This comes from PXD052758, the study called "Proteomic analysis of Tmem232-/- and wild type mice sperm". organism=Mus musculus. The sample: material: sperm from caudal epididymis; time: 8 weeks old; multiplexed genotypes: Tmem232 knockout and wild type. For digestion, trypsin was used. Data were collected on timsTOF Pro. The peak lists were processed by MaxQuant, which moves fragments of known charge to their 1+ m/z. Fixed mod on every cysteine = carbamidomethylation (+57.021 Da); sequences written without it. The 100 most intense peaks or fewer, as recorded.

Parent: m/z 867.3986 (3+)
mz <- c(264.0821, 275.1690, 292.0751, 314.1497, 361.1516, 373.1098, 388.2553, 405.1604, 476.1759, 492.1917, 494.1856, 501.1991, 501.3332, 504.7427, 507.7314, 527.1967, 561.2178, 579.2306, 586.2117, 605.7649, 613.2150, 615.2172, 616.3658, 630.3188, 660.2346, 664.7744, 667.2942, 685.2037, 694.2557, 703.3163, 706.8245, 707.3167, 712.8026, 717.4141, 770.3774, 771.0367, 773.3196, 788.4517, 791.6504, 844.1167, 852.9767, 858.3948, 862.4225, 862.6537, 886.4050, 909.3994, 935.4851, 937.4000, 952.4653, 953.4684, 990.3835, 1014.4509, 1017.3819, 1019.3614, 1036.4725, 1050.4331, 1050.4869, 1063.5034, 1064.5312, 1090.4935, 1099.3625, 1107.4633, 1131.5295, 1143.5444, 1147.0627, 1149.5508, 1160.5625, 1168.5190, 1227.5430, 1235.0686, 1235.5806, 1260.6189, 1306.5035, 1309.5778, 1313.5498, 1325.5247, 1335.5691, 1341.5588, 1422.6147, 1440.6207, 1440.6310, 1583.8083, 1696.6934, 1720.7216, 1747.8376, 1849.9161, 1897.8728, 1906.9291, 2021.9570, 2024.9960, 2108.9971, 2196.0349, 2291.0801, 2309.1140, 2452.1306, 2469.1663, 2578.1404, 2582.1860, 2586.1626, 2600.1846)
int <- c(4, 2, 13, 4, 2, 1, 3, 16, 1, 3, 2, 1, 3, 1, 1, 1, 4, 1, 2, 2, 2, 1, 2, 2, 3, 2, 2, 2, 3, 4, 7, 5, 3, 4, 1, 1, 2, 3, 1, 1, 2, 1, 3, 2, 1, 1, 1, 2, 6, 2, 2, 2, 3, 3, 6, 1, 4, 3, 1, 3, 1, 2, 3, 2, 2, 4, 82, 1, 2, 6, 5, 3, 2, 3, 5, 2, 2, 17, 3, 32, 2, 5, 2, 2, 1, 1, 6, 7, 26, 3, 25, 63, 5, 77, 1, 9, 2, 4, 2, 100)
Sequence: MCLSSN(deam)GEHPNLVPCDATDLLQK
How sure: 99%
Modifications: deamidation on N6; Molecular formula: C107H174N30O39S3; Calculated mass: 2599.1717 Da; Precursor mass error: +0.9 ppm; Cleavages seen: 18 of 22; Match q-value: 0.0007; From protein: Polypeptide N-acetylgalactosaminyltransferase 3 (Galnt3, P70419); Residues: 604-626; Stretches of unproven order: E8-H9, P10-L12, C15-D16
Matched peaks: 264.0821 is a2, 275.1690 is y2, 292.0751 is b2, 361.1516 is internal CLS, 388.2553 is y3, 405.1604 is b3, 492.1917 is b4, 501.3332 is y4, 561.2178 is b5-H2O, 579.2306 is b5, 616.3658 is y5, 630.3188 is y11++, 694.2557 is b6, 717.4141 is y6, 770.3774 is y21+++, 788.4517 is y7, 1017.3819 is b9, 1050.4331 is b19++, 1063.5034 is y9, 1143.5444 is y10-NH3, 1160.5625 is y10, 1227.5430 is b22++, 1235.0686 is y22++, 1235.5806 is y22++ isotope, 1341.5588 is b12, 1422.6147 is b13-H2O, 1440.6207 is b13, 1583.8083 is y14, 1849.9161 is y16, 1906.9291 is y17, 2021.9570 is y18, 2108.9971 is y19, 2196.0349 is y20, 2291.0801 is y21-H2O, 2309.1140 is y21, 2452.1306 is y22-NH3, 2469.1663 is y22, 2600.1846 is parent